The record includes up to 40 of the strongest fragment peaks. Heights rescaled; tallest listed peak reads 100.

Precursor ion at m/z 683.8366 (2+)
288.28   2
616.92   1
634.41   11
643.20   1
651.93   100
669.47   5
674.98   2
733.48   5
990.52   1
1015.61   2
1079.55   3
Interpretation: (tmt)-M(ox)LQDGC(cam)ELR - 90%
Formula: C52[13C]4H96N15[15N]O19S2 | Monoisotopic mass: 1365.6584 Da | Matched intensity: 17% | Cleavages seen: 3 of 8 | Protein: 3'-5' exoribonuclease 1 (ERI1, Q8IV48) | Position in protein: 309-317 | Order not shown by the fragments: L2-D4, G5-E7, L8-R9
Matched peaks: 634.41 [y5]; 733.48 [b4]; 1079.55 [b7]; 288.28 [y2]; 990.52 [y8]

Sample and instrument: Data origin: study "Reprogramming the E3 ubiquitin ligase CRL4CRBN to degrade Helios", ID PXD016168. Species of origin: Homo sapiens. Experimental condition: run type: fraction series; strain: Jurkat; material: cells; health: T-cell acute lymphoblastic leukemia cell line; time: 4 hours; tmt channels: vehicle (DMSO) x3, ALV1 1 µM, ALV2 1 µM; fraction: 17. The digestion used trypsin. Acquired on Orbitrap Fusion Lumos with CID. Low-resolution MS/MS; allow 0.5 m/z on fragment masses.